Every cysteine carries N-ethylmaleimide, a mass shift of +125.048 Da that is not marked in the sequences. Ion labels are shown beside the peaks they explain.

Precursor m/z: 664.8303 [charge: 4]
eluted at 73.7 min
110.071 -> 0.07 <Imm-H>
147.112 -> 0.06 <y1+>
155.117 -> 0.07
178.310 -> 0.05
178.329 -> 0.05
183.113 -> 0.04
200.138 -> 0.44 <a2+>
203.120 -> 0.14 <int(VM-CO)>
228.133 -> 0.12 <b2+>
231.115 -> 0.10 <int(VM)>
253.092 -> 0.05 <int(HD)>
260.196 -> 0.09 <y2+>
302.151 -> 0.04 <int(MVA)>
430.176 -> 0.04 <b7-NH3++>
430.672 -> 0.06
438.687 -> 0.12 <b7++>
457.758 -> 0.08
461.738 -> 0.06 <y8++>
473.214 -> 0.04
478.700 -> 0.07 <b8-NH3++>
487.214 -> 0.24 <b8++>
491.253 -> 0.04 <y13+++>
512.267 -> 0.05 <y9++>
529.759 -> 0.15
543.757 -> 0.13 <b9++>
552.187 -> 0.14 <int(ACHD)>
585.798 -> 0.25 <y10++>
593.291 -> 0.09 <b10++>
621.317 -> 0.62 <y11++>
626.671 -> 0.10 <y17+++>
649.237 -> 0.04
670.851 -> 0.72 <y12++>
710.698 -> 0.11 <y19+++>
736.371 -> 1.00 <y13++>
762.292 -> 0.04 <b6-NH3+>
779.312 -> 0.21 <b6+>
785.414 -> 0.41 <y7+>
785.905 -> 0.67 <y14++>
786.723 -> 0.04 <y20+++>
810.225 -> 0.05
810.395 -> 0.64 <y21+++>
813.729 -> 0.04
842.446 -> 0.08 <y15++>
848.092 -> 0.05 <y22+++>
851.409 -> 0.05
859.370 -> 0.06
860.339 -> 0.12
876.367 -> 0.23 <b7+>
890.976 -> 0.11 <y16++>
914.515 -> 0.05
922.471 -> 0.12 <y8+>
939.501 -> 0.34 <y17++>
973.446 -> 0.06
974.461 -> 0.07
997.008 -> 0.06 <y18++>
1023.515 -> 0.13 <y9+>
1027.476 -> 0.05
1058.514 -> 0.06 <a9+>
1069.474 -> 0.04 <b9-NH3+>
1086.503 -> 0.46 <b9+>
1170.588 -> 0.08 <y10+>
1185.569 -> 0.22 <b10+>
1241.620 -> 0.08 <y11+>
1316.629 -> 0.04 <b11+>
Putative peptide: NIACHDPPIVMVAFTHPNGQELK, firm
Calculated mass: 2655.2938 Da
Precursor mass error: -0.6 ppm
Matched intensity: 89%
Measured neutral mass: 2655.292 Da
Termini: one end was not made by the enzyme
Order not shown by the fragments: P17-E21

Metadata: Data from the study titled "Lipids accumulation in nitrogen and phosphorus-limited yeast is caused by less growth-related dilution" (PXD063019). Species listed for the study: Yarrowia lipolytica and Rhodotorula toruloides. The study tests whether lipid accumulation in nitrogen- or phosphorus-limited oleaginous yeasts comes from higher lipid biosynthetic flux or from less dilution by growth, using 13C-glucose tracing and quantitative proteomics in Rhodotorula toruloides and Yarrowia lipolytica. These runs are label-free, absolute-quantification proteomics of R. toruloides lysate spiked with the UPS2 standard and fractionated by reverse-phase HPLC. Recorded for this sample: strain: IFO0880; material: cells; method: label-free data-dependent acquisition, Orbitrap Fusion Lumos. Proteins were proteolysed with trypsin. Fragmented using HCD.